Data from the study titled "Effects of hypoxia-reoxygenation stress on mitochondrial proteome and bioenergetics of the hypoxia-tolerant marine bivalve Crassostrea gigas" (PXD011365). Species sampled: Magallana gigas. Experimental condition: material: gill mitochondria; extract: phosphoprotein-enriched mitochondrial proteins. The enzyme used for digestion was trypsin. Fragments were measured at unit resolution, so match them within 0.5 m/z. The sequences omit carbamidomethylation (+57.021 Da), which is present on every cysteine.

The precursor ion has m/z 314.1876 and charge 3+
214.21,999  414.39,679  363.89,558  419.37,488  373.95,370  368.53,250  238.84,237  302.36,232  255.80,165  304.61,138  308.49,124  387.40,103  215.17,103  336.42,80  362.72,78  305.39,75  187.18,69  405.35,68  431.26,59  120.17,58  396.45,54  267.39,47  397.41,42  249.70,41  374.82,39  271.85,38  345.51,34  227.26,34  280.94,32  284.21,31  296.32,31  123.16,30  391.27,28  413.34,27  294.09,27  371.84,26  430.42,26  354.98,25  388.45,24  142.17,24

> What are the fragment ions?
284.21 (y2), 255.80 (y4 2+), 363.89 (y6 2+), 414.39 (y7 2+), 431.26 (b4), 187.18 (a2), 308.49 (precursor-H2O 3+)

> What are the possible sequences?
LTTDLIHK
Estimated confidence: high

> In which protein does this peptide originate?
Kinesin-like protein 6 (A0A8W8N6P7), residues 903 to 910; it is shared, with other genes numbering 1.

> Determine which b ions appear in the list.
b4.